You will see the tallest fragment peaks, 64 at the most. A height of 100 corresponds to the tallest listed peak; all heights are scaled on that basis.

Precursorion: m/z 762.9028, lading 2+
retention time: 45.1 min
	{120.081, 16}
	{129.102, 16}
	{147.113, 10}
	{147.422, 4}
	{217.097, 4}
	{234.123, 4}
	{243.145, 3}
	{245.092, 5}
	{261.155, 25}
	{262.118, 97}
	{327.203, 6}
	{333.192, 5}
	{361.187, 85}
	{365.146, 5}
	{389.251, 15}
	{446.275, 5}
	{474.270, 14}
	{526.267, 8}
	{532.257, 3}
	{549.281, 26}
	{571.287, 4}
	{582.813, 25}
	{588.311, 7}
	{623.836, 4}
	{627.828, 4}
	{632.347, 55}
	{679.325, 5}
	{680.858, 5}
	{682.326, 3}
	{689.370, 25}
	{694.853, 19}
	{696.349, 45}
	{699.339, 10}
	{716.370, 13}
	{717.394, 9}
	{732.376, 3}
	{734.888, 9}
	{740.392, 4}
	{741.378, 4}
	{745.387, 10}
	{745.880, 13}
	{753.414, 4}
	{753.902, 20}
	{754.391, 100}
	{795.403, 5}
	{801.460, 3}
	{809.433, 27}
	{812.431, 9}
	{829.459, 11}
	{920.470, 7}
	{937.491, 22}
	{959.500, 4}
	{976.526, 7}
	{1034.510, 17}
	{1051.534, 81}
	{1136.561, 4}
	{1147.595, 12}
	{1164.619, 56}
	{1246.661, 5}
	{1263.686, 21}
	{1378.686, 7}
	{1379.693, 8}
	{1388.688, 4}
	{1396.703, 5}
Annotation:
- 120.081: Imm-F
- 129.102: y1-H2O
- 147.113: y1
- 234.123: a2
- 243.145: y2-H2O
- 245.092: b2-NH3
- 261.155: y2
- 262.118: b2
- 327.203: internal NVL
- 333.192: a3
- 361.187: b3
- 389.251: y3
- 446.275: a4
- 474.270: b4
- 526.267: y8^2
- 532.257: y4-NH3
- 549.281: y4
- 571.287: b5-NH3
- 582.813: y9^2
- 588.311: b5
- 632.347: y10^2
- 679.325: y5-NH3
- 689.370: y11^2
- 696.349: y5
- 699.339: b6-NH3
- 716.370: b6
- 753.902: precursor-H2O^2
- 754.391: precursor-NH3^2
- 801.460: a7
- 809.433: y6
- 812.431: b7-NH3
- 829.459: b7
- 920.470: y7-NH3
- 937.491: y7
- 959.500: b8-NH3
- 976.526: b8
- 1034.510: y8-NH3
- 1051.534: y8
- 1136.561: b9
- 1147.595: y9-NH3
- 1164.619: y9
- 1263.686: y10
- 1378.686: b11
- 1379.693: b11 iso1
Possible identities:
* FNVLNQIFC[Carbamidomethyl]KNK (confident)
Mods: carbamidomethylation on C9; Formula: C69H109N19O18S; Theoretical neutral mass: 1523.7919 Da; Explained intensity: 89%; Cleavages seen: 11 of 11; Measured neutral mass: 1523.791 Da

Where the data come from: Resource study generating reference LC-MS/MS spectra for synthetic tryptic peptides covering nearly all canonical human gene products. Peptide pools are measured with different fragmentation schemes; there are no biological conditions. Sample conditions: run type: standard. Ions fragmented via HCD. Sample: chemically synthesised peptides.